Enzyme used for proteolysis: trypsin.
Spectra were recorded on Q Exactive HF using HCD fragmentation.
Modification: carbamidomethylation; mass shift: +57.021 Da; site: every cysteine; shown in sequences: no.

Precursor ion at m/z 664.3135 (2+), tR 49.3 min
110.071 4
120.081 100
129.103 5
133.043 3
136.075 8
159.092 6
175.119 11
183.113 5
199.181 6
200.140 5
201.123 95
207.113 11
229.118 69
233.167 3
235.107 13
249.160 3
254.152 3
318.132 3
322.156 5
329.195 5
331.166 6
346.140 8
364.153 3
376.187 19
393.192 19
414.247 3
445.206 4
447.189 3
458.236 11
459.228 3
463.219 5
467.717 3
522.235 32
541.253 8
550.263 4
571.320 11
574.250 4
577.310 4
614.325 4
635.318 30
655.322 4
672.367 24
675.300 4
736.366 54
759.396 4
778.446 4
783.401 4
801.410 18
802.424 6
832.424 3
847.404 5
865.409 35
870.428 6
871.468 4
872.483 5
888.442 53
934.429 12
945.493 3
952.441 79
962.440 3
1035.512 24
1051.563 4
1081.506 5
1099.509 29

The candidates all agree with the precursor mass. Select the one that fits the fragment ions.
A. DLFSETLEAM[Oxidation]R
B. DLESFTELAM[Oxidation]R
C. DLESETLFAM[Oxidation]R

A (DLFSETLEAM[Oxidation]R). The counts of b and y ions that match are 13 for A, 8 for B and 6 for C.

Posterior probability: 99%
Annotated peaks: 120.08 -> Imm-F, 175.12 -> y1, 201.12 -> a2, 207.11 -> FS-CO internal, 229.12 -> b2, 235.11 -> FS internal, 318.13 -> SET internal, 322.16 -> y2, 329.20 -> y3-CH4SO, 346.14 -> FSE-H2O internal, 364.15 -> FSE internal, 376.19 -> b3, 393.19 -> y3, 445.21 -> b4-H2O, 458.24 -> y4-CH4SO, 463.22 -> b4, 467.72 -> y8-H2O++, 522.24 -> y4, 541.25 -> y9-H2O++, 550.26 -> y9++, 571.32 -> y5-CH4SO, 574.25 -> b5-H2O, 635.32 -> y5, 672.37 -> y6-CH4SO, 675.30 -> b6-H2O, 736.37 -> y6, 801.41 -> y7-CH4SO, 847.40 -> y7-H2O, 865.41 -> y7, 888.44 -> y8-CH4SO, 934.43 -> y8-H2O, 952.44 -> y8, 1035.51 -> y9-CH4SO, 1081.51 -> y9-H2O, 1099.51 -> y9